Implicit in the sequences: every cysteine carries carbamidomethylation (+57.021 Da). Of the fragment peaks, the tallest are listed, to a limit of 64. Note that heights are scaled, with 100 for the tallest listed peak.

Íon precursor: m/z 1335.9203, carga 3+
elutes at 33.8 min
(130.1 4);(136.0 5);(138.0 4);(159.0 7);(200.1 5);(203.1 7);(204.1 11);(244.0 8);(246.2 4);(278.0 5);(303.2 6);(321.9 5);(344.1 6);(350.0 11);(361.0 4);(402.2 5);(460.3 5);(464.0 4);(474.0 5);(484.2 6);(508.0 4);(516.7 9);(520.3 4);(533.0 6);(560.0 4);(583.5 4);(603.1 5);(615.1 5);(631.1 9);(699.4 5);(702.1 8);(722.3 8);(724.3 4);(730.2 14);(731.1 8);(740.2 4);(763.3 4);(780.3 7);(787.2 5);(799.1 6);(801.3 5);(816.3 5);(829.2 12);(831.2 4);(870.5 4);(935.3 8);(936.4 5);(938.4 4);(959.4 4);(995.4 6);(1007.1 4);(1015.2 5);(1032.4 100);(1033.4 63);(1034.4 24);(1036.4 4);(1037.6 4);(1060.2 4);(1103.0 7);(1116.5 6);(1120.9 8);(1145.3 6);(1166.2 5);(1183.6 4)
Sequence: VMDDENYNPDHGMDLTSQGAGTYWYLPPECFVVGK (probable)
Chemical formula: C177H253N43O58S3; Calculated monoisotopic mass: 4004.7332 Da; Mass error: +1.5 ppm; Matched intensity: 43%; Observed mass: 4004.739 Da
Annotation:
- 136.0: Y immonium
- 159.0: W immonium
- 204.1: y2
- 303.2: y3
- 402.2: y4
- 516.7: y9++
- 829.2: y13++
- 935.3: y8
- 936.4: y8 13C
- 1032.4: y9
- 1033.4: y9 13C
- 1036.4: y18++

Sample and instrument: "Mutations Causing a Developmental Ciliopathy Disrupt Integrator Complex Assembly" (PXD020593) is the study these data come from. Organisms in this study: Drosophila melanogaster and Homo sapiens. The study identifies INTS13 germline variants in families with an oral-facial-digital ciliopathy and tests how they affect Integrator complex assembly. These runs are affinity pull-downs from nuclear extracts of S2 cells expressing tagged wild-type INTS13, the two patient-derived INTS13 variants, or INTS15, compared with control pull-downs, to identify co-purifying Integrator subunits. Conditions of this sample: strain: S2. Digestion of the proteins employed trypsin. The instrument in this experiment was Orbitrap Fusion. Fragments were measured at unit resolution, so match them within 0.5 m/z.